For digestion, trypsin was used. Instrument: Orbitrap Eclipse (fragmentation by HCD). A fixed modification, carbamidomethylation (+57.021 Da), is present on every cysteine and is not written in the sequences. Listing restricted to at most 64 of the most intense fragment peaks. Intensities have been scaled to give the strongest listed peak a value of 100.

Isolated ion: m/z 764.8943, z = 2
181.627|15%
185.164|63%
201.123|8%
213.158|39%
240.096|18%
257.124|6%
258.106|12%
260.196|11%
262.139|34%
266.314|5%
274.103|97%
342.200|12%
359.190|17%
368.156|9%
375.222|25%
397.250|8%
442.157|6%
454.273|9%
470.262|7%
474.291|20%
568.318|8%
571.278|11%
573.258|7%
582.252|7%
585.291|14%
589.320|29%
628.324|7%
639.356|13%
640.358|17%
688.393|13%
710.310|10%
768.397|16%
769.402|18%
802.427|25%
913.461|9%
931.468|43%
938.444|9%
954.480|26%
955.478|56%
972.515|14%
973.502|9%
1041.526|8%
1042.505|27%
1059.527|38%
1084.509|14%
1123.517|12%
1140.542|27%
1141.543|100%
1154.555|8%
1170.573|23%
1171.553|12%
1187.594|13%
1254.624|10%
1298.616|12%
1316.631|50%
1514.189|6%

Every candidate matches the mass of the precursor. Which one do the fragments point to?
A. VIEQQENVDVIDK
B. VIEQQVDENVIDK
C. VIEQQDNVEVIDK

A; VIEQQENVDVIDK. The b and y ions that match come to 14 for A, 12 for B and 11 for C.

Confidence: firm
Fragment assignments: 185.164 (a2), 213.158 (b2), 240.096 (internal-EQ-H2O), 257.124 (internal-QQ), 258.106 (internal-EQ), 262.139 (y2), 342.200 (b3), 375.222 (y3), 470.262 (b4), 474.291 (y4), 585.291 (y10-H2O++), 589.320 (y5), 688.393 (y6), 802.427 (y7), 913.461 (y8-H2O), 931.468 (y8), 1041.526 (y9-H2O), 1042.505 (y9-NH3), 1059.527 (y9), 1154.555 (b10), 1170.573 (y10-NH3), 1187.594 (y10), 1298.616 (y11-H2O), 1316.631 (y11)